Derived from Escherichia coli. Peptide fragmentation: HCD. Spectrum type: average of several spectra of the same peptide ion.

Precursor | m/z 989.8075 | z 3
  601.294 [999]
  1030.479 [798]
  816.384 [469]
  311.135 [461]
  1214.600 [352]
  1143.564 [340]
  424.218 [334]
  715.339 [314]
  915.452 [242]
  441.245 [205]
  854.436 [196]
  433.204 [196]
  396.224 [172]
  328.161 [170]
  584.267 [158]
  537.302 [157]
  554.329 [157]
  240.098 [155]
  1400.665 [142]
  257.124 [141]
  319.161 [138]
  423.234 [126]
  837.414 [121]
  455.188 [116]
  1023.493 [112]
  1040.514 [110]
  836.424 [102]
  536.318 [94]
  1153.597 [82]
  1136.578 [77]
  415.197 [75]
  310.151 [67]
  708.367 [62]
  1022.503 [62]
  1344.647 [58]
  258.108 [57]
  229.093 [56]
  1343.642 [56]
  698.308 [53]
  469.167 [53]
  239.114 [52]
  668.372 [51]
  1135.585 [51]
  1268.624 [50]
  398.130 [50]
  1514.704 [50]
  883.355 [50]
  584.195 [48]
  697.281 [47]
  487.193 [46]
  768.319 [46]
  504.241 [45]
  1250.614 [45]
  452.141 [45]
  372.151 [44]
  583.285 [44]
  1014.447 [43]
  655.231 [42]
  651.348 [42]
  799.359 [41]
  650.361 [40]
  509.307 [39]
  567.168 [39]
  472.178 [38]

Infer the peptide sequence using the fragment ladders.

For precursor m/z 989.8075 and charge 3+: neutral mass 2966.401 Da.

y series, reading in from the C-terminus, initial value water plus a proton (19.018):
y(n) 319.161: +300.143 = residues left unassigned
y(n) 433.204: +114.043 = N
y(n) 504.241: +71.037 = A
y(n) 601.294: +97.053 = P
y(n) 715.339: +114.045 = N
y(n) 816.384: +101.045 = T
y(n) 915.452: +99.068 = V
y(n) 1030.479: +115.027 = D
y(n) 1143.564: +113.085 = L/I
y(n) 1214.600: +71.036 = A
y(n) 1343.642: +129.042 = E
y(n) 1400.665: +57.023 = G
y(n) 1514.704: +114.039 = N
Step from the last y ion to MH+: 1452.70 = residues left unassigned

From the N-terminus, the b series, with one proton (1.007) as its origin:
b2 257.124: +256.117 = perhaps Q + Q
b3 328.161: +71.037 = A
b4 441.245: +113.084 = L/I
b5 554.329: +113.084 = L/I
b6 668.372: +114.043 = N
b(n) 854.436: +186.064 = maybe W, or A + D, or E + G; order not shown
b(n) 1040.514: +186.078 = W
b(n) 1153.597: +113.083 = L/I
b(n) 1268.624: +115.027 = D

Between the cleavages of b 1268.624 and y 1514.704, by the precursor mass: 185.09 = maybe A + N, or G + Q; order not shown

That gives <256.117>ALLN<186.064>WLD<185.09>NGEALDVTNPAN<300.143>; these steps do not settle the rest. Mass does not tell L from I, so L stands for either.

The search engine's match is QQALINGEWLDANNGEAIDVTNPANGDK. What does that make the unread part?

Gap 256.117 -> QQ (256.117)
Gap 186.064 -> GE (186.064)
Gap 185.09 -> AN (185.080)
Gap 300.143 -> GDK (300.143)
Total: 2966.401 Da calculated, 2966.401 Da from the precursor.

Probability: 0.99
Labelled peaks: 229.093 [int. NN], 239.114 [b2-H2O], 240.098 [b2-NH3], 257.124 [b2], 258.108 [int. GEA], 310.151 [b3-H2O], 311.135 [b3-NH3], 319.161 [y3], 328.161 [b3], 372.151 [int. NGEA], 415.197 [y4-H2O], 423.234 [b4-H2O], 424.218 [b4-NH3], 433.204 [y4], 441.245 [b4], 455.188 [int. PANGD], 487.193 [int. NGEW], 504.241 [y5], 536.318 [b5-H2O], 537.302 [b5-NH3], 554.329 [b5], 583.285 [y6-H2O], 584.267 [y6-NH3], 601.294 [y6], 650.361 [b6-H2O], 651.348 [b6-NH3], 668.372 [b6], 698.308 [y7-NH3], 708.367 [b7-NH3], 715.339 [y7], 799.359 [y8-NH3], 816.384 [y8], 836.424 [b8-H2O], 837.414 [b8-NH3], 854.436 [b8], 915.452 [y9], 1022.503 [b9-H2O], 1023.493 [b9-NH3], 1030.479 [y10], 1040.514 [b9], 1135.585 [b10-H2O], 1136.578 [b10-NH3], 1143.564 [y11], 1153.597 [b10], 1214.600 [y12], 1250.614 [b11-H2O], 1268.624 [b11], 1343.642 [y13], 1344.647 [y13 isotope], 1400.665 [y14], 1514.704 [y15]